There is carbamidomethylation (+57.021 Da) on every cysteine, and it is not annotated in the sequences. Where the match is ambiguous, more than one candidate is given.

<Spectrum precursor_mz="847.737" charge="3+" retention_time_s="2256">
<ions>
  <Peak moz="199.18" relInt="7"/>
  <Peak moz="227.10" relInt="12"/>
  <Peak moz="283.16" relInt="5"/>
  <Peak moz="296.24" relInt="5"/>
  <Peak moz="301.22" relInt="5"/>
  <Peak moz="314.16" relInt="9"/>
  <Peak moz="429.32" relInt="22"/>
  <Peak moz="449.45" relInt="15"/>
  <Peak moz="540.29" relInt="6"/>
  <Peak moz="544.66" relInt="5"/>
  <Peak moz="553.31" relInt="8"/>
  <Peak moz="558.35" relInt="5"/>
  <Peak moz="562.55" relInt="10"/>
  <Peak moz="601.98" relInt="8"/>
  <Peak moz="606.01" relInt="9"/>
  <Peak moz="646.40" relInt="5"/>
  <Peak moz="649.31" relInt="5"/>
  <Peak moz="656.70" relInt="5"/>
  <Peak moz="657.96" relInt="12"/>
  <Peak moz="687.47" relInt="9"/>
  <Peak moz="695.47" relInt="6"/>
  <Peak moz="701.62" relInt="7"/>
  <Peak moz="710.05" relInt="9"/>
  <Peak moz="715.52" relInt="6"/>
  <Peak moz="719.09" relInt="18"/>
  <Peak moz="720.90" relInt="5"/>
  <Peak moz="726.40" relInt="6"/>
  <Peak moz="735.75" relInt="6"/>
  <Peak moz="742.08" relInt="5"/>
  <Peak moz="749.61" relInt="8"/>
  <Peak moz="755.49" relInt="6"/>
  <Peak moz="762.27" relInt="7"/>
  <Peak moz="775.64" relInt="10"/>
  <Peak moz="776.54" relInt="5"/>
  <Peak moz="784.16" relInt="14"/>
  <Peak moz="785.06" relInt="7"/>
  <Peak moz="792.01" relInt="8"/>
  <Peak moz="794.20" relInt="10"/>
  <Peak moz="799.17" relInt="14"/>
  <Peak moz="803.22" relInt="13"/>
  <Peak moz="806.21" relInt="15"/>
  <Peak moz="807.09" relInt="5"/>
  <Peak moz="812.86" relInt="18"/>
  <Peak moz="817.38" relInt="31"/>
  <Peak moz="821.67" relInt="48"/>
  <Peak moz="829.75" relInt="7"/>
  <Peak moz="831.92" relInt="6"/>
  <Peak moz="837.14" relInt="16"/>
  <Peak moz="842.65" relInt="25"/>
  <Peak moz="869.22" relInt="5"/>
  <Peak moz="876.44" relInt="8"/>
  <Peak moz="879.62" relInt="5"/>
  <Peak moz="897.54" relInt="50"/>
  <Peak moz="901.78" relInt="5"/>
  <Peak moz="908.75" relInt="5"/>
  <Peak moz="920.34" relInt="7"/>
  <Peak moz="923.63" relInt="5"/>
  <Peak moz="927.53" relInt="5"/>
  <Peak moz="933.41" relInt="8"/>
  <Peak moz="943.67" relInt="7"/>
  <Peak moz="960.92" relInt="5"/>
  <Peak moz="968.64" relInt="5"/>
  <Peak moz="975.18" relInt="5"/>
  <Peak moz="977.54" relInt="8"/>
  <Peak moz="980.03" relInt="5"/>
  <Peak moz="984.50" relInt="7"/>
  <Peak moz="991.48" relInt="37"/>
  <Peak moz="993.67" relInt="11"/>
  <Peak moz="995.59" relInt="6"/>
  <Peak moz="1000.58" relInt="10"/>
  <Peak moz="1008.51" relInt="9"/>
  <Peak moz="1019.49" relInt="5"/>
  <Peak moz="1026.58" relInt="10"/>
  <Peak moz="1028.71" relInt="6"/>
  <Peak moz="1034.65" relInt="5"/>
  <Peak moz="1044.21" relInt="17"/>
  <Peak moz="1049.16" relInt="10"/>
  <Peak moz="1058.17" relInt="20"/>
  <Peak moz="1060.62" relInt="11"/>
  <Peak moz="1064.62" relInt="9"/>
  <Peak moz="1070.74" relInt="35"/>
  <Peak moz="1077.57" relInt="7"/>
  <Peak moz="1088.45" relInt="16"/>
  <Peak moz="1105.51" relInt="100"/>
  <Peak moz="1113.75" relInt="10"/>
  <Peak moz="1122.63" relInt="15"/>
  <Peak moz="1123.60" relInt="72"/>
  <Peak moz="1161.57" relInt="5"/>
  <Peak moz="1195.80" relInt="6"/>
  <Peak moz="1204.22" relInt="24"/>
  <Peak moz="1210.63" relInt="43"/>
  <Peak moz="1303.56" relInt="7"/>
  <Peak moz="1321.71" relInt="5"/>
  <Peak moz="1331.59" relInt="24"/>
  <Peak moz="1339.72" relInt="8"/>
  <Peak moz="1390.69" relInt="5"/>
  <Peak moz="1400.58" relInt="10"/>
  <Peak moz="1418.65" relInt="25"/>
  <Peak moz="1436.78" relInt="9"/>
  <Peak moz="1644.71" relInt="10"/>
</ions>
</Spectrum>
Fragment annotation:
mz,ion
429.32,y4
558.35,y5 +E
687.47,y6 +E
897.54,y8 +PL
449.45,y8 2+
1026.58,y9 +E
1123.60,y10 +P
562.55,y10 2+
1210.63,y11 +S
606.01,y11 2+
1339.72,y12 +E
1436.78,y13 +P
719.09,y13 2+
646.40,b6
876.44,b8 +TE
991.48,b9 +D
601.98,b11 2+ +NP
1331.59,b12 +E
1418.65,b13 +S
1644.71,b15 +PE
799.17,b22 3+
314.16,y3-H2O
540.29,y5-H2O
879.62,y8-H2O
1008.51,y9-H2O
1321.71,y12-H2O
1088.45,b10-NH3
1400.58,b13-H2O
710.05,b13 2+ or y13-H2O 2+
1105.51,b10 or b20 2+
Leading candidate: SVSRSETEDNPESPEPLEEPGKK
Conf.: 99%
Chemical formula: C105H169N29O44
Calculated mass: 2540.1878 Da
Bond coverage: 13 of 22
Source protein: NHS-like protein 2 isoform X1 (NHSL2, A0ABM5EW29)
Location: 826-848
Taxon: Pogona vitticeps
Residues whose order the peaks leave open: S1-E6, T7-E8, P16-L17, P20-K22

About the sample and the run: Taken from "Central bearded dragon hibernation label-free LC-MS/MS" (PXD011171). The biological source of the sample is Pogona vitticeps. The study profiles transcriptome and proteome changes across the hibernation season in a reptile, the central bearded dragon. Brain, heart and skeletal muscle were taken from three male animals per time point; proteomics compared late hibernation with 2 months post-arousal using label-free quantification. Digested with trypsin. The mass spectrometer used for acquisition was Orbitrap Fusion Lumos. Expect fragment mass errors of up to 0.5 m/z.